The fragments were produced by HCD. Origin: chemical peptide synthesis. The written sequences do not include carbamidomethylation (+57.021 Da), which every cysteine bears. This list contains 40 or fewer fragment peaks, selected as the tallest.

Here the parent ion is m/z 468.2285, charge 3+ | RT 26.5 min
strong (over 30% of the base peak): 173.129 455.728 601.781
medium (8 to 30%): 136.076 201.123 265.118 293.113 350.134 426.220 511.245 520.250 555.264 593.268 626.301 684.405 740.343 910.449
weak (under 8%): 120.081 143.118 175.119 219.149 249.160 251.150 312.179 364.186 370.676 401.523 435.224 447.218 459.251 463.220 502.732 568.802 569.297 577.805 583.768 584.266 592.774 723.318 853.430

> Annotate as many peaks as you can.
136.076 = Y immonium | 173.129 = a2 | 175.119 = y1 | 201.123 = b2 | 265.118 = internal YE-CO | 293.113 = internal YE | 312.179 = y2 | 350.134 = internal YEG | 364.186 = b3 | 370.676 = y6²⁺ | 401.523 = y10³⁺ | 426.220 = y3 | 447.218 = y8-NH3²⁺ | 455.728 = y8²⁺ | 463.220 = internal LYEG | 511.245 = y9-H2O²⁺ | 520.250 = y9²⁺ | 555.264 = y4 | 592.774 = y10-H2O²⁺ | 593.268 = y10-NH3²⁺ | 601.781 = y10²⁺ | 626.301 = y5 | 723.318 = y6-NH3 | 740.343 = y6 | 853.430 = y7 | 910.449 = y8

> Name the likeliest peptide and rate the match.
SLYEGLNAENHR [very strong, 99%]